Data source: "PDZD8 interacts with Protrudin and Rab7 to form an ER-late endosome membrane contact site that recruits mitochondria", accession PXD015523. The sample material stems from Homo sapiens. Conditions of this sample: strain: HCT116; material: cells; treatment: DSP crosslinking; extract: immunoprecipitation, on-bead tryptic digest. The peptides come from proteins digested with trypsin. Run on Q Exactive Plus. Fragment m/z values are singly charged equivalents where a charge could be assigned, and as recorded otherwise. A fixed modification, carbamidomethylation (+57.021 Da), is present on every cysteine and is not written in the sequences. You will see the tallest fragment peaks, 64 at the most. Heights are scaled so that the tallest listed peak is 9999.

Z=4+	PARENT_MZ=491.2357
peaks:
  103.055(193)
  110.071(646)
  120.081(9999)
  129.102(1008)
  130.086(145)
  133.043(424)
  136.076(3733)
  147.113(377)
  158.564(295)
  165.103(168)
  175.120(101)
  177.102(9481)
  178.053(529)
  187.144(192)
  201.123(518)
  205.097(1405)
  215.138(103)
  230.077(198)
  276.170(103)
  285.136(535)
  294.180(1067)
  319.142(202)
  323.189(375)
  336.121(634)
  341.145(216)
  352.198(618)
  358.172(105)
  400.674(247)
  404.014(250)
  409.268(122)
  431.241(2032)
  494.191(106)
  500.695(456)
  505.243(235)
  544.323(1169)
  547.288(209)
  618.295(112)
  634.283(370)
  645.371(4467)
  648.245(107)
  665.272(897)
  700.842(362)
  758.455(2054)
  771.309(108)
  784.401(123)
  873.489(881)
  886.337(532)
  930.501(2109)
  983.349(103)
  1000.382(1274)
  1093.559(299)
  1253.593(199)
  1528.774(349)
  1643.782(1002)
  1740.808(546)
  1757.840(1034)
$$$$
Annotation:
110.071 → imm. H
120.081 → imm. F
129.102 → y1-H2O
130.086 → y1-NH3
133.043 → imm. C(cam)
136.076 → imm. Y
147.113 → y1
177.102 → a2
187.144 → int IT-CO
205.097 → b2
215.138 → int IT
230.077 → int ND
276.170 → y2-H2O
285.136 → int HF
294.180 → y2
319.142 → b3
323.189 → y5(2+)
336.121 → int YGD
352.198 → int TIH
358.172 → int NDK
431.241 → y3
505.243 → int FNDK
544.323 → y4
547.288 → y9(2+)
618.295 → y10-H2O(2+)
645.371 → y5
700.842 → y11(2+)
758.455 → y6
873.489 → y7
930.501 → y8
1093.559 → y9
1253.593 → y10
1528.774 → y12
1643.782 → y13
1740.808 → y14-NH3
1757.840 → y14
Putative IDs:
  GFNDKFCYGDITIHFK - 99%
Share of listed intensity explained: 88% | Residues the ladder does not order: G1-F2